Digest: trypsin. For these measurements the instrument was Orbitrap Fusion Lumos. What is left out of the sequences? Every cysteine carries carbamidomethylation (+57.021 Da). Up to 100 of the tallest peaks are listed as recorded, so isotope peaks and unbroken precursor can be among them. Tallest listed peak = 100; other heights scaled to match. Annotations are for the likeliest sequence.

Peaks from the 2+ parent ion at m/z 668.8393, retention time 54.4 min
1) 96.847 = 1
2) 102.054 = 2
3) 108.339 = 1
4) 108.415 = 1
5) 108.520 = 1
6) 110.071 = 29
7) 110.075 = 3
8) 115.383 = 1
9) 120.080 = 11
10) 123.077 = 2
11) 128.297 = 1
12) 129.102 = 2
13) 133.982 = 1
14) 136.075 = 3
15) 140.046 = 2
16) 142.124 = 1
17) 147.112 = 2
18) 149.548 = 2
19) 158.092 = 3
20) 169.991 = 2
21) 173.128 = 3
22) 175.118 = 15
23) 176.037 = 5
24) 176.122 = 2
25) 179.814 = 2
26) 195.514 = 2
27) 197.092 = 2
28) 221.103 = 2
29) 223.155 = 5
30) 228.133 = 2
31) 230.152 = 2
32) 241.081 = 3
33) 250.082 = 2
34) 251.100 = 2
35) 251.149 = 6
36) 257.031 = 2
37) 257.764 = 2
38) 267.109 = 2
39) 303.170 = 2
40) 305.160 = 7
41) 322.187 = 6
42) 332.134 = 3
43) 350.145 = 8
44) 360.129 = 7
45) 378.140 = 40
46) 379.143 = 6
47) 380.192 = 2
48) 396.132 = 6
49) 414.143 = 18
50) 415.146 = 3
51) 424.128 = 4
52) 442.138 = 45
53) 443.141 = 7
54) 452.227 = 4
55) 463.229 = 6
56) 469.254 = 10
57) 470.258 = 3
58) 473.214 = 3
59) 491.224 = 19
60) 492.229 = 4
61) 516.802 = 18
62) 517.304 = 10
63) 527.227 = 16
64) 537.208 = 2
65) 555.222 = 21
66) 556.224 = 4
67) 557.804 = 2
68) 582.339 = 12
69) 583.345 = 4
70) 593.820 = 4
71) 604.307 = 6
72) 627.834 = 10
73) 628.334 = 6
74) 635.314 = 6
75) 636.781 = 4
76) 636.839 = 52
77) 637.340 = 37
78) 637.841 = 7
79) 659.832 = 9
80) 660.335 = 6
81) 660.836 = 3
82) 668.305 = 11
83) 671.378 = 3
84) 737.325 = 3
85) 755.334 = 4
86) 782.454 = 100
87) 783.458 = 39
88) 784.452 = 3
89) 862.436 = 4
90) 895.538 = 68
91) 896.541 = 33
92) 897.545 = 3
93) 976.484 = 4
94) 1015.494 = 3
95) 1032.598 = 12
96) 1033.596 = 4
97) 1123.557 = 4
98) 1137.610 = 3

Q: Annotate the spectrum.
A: {"102.05": "E immonium", "110.07": "H immonium", "120.08": "F immonium", "158.09": "y1-17", "175.12": "y1", "176.04": "b1", "176.12": "y1+i", "223.16": "HL-28 internal", "241.08": "b2-64", "251.15": "HL internal", "267.11": "EH internal", "305.16": "y2-17", "322.19": "y2", "378.14": "b3-64", "379.14": "b3-64+i", "380.19": "EHL internal", "414.14": "a3", "415.15": "a3+i", "424.13": "b3-18", "442.14": "b3", "443.14": "b3+i", "452.23": "y3-17", "469.25": "y3", "470.26": "y3+i", "491.22": "b4-64", "492.23": "b4-64+i", "516.80": "y8^2", "517.30": "y8^2+i", "527.23": "a4", "537.21": "b4-18", "555.22": "b4", "556.22": "b4+i", "582.34": "y4", "583.35": "y4+i", "604.31": "b5-64", "636.84": "precursor-64^2", "637.34": "precursor-64^2+i", "637.84": "precursor-64^2+2i", "659.83": "precursor-18^2", "660.34": "precursor-18^2+i", "660.84": "precursor-18^2+2i", "737.33": "b6-18", "755.33": "b6", "782.45": "y6", "783.46": "y6+i", "895.54": "y7", "896.54": "y7+i", "897.55": "y7+2i", "1015.49": "b8", "1032.60": "y8", "1033.60": "y8+i"}

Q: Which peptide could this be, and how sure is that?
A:
1. (fo)-M(ox)EHLLSLFFR: 90%

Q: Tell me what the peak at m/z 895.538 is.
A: Ion y7 is the peak at m/z 895.538: the last 7 residues (LLSLFFR), charge 1+.